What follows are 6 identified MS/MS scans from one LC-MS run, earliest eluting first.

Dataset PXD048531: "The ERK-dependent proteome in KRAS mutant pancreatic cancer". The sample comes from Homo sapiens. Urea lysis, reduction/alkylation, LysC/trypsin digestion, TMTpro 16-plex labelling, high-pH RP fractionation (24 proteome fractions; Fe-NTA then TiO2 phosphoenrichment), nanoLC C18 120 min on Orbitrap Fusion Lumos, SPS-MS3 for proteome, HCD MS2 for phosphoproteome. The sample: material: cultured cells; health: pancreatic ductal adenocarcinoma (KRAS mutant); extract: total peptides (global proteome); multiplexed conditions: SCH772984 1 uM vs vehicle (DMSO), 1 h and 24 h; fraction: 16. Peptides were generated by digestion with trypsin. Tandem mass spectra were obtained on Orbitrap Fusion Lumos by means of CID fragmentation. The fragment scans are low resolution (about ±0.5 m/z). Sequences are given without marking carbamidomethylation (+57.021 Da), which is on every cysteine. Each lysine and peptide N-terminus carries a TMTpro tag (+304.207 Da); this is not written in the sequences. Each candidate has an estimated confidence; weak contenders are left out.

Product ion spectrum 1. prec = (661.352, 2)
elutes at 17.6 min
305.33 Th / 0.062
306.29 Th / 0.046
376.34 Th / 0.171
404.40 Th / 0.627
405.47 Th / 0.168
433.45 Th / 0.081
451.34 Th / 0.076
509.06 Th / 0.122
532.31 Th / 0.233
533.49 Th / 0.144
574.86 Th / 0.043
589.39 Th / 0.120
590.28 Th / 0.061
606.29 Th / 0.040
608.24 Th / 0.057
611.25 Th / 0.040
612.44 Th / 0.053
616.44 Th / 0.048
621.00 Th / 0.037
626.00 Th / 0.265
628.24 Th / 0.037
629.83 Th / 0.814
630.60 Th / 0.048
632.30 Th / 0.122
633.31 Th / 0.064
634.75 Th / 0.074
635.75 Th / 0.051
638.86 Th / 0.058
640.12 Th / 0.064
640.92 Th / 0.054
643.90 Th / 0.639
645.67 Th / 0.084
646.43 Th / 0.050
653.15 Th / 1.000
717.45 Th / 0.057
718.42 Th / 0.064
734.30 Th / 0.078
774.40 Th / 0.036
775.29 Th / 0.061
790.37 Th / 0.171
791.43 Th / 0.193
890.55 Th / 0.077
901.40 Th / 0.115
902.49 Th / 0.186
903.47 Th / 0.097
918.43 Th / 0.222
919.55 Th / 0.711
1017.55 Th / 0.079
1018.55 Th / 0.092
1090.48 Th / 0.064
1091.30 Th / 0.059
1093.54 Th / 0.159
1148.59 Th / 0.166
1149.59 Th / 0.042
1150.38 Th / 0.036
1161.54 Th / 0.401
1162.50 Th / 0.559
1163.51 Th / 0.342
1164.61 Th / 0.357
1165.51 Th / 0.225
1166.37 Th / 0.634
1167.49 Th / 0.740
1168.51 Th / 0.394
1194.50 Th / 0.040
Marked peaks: b1 (404.40) | b2 (532.31) | y9 (918.43) | b7 (902.49) | a1 (376.34) | y8 (790.37) | b1 M+1 (405.47) | b3 (589.39) | y9-NH3 (901.40) | b7 M+1 (903.47) | b3 M+1 (590.28) | b5 (717.45) | b6 (774.40)
Top hit: VQGAGGQNMR
Estimated confidence: very strong
Next best: nothing close

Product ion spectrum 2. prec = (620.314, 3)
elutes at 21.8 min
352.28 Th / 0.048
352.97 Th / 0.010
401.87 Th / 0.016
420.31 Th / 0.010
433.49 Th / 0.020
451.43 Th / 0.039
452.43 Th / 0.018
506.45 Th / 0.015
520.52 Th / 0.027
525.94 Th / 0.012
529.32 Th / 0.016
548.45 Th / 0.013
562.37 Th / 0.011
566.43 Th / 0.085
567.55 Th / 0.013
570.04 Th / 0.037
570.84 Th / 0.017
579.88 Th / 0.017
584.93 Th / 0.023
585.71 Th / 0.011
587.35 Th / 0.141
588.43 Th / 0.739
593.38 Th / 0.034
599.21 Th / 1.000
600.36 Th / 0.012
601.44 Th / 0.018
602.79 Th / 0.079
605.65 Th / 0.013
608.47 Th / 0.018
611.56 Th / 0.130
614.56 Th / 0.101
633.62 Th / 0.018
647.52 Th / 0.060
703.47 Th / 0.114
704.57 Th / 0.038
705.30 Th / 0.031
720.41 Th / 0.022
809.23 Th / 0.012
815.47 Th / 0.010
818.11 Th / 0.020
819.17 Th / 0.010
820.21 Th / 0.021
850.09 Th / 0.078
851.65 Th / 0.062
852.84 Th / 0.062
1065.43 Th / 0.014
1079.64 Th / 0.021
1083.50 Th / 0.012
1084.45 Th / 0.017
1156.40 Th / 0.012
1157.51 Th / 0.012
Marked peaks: y3 (703.47) | precursor-H2O³⁺ (614.56) | y2 (566.43) | b9²⁺ (647.52) | y3²⁺ (352.28) | y1 (451.43) | y3 M+1 (704.57) | b8-H2O²⁺ (570.04) | b7-H2O²⁺ (520.52) | y10²⁺ (720.41) | y2 M+1 (567.55)
Top hit: DAASCM[Oxidation]TVHDK
Estimated confidence: strong
Next best: nothing close

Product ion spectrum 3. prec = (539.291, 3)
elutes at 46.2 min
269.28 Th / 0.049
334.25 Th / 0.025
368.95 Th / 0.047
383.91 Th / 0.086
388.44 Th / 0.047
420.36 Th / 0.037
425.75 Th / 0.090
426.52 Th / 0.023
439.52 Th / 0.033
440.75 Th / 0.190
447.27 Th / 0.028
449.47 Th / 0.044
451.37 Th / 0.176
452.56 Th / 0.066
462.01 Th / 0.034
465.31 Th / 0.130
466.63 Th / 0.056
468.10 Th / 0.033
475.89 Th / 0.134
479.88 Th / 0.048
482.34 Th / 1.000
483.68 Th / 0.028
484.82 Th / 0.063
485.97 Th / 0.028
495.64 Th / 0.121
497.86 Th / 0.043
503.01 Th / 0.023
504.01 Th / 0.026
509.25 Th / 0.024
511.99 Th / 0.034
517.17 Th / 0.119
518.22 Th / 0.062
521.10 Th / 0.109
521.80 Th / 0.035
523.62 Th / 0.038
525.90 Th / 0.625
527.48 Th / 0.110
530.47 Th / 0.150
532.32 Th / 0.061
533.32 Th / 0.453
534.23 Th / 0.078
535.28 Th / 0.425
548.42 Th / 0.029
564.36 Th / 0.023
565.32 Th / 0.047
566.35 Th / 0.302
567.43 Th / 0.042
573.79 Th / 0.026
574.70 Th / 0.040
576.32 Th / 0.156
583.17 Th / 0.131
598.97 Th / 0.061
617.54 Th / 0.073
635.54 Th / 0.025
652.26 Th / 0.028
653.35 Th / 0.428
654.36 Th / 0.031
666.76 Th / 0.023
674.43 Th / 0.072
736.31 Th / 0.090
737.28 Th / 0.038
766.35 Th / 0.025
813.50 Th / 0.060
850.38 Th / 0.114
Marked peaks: b6²⁺ (482.34) | b7²⁺ (525.90) | precursor-H2O³⁺ (533.32) | y3 (653.35) | y2 (566.35) | y5²⁺ (440.75) | y1 (451.37) | b8²⁺ (583.17) | b5 (850.38) | b5²⁺ (425.75) | b4 (736.31) | y4²⁺ (383.91) | y1 M+1 (452.56) | y2 M+1 (567.43) | b4 M+1 (737.28) | y3 M+1 (654.36) | y4 (766.35) | a1 (334.25)
Top hit: GCDVNLSDK
Estimated confidence: very strong
Next best: nothing close

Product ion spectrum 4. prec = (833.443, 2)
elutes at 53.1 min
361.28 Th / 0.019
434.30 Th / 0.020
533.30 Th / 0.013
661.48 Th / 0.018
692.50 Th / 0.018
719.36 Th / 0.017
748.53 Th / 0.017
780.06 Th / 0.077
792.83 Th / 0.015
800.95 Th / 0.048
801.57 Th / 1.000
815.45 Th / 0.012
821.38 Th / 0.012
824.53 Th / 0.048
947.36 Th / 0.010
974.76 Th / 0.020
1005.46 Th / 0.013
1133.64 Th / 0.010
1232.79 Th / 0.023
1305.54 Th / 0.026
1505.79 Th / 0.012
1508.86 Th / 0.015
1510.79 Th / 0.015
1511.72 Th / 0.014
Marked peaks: precursor-H2O²⁺ (824.53) | y11 (1232.79) | b6 (974.76) | b1 (434.30) | b3 (661.48) | b4 (748.53)
Top hit: EVQSPEGM[Oxidation]ISLR
Estimated confidence: strong
Next best: nothing close

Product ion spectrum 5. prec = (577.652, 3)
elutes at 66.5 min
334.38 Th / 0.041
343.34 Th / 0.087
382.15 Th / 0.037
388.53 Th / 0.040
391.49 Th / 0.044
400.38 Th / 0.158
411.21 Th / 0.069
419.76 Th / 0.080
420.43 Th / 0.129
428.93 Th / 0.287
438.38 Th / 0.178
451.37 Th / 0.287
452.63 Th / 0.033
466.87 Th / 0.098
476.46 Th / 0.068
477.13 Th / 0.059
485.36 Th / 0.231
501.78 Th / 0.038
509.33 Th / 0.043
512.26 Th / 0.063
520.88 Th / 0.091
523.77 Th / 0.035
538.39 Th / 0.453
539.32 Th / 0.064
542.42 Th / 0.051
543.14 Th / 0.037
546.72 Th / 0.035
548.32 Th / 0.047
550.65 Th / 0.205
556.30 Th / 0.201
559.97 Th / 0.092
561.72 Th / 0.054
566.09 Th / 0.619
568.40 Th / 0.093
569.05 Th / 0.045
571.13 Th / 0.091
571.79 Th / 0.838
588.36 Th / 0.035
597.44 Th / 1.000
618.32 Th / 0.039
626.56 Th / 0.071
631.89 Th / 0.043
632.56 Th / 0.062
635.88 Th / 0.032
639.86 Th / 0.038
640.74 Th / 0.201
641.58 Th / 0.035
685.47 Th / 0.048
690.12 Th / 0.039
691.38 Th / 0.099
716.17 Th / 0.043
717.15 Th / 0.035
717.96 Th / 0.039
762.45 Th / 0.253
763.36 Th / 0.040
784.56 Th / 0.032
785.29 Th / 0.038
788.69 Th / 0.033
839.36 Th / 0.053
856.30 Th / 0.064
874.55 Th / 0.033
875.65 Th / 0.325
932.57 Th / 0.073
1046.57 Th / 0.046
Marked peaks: b8²⁺ (597.44) | precursor-H2O³⁺ (571.79) | y2 (538.39) | b5 (875.65) | y5²⁺ (428.93) | y1 (451.37) | b4 (762.45) | y6²⁺ (485.36) | y8²⁺ (556.30) | b5²⁺ (438.38) | y4²⁺ (400.38) | b3 (691.38) | b6²⁺ (466.87) | y7²⁺ (520.88) | y3²⁺ (343.34) | b6 (932.57) | y2 M+1 (539.32) | y3 (685.47) | b7 (1046.57) | b4 M+1 (763.36)
Top hit: EWAALGNM[Oxidation]SK
Estimated confidence: very strong
Next best: nothing close

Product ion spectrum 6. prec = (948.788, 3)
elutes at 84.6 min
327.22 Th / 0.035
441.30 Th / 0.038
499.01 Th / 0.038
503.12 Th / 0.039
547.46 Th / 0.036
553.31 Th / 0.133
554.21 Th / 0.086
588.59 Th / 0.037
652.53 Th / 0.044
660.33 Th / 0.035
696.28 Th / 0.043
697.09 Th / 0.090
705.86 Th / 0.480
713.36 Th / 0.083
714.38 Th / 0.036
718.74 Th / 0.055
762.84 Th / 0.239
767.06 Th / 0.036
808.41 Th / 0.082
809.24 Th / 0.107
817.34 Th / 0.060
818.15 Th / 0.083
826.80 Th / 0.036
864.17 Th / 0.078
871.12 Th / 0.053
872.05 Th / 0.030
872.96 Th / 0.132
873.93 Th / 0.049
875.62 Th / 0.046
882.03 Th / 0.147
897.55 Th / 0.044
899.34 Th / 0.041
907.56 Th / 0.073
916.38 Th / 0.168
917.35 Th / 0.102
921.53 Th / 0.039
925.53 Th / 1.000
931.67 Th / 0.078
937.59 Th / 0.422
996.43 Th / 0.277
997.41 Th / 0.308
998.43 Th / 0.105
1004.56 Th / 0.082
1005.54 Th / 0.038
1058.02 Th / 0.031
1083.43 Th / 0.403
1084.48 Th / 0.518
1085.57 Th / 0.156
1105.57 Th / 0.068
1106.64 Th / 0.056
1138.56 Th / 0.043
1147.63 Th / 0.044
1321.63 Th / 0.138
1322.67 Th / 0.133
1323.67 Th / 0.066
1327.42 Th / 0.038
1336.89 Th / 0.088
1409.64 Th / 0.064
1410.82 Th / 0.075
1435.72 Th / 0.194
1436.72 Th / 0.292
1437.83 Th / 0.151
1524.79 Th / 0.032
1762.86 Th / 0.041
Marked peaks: y8 (1083.43) | y7 (996.43) | b10 (1435.72) | b14-H2O²⁺ or b14-NH3²⁺ (916.38) | b9 (1321.63) | b9 M+1 (1322.67) | y4 (553.31) | y5 (713.36) | b12-H2O²⁺ (808.41) | b6 (1004.56) | b7 (1105.57) | y11 (1409.64) | b12²⁺ (817.34) | b7 M+1 (1106.64) | b5 (875.62) | y6 (899.34) | b6 M+1 (1005.54) | b11²⁺ (767.06) | y5 M+1 (714.38) | b2 (547.46) | y13²⁺ (826.80) | b3 (660.33)
Top hit: LELTNETSENPTQSPWCSQYR
Estimated confidence: very strong
Next best: nothing close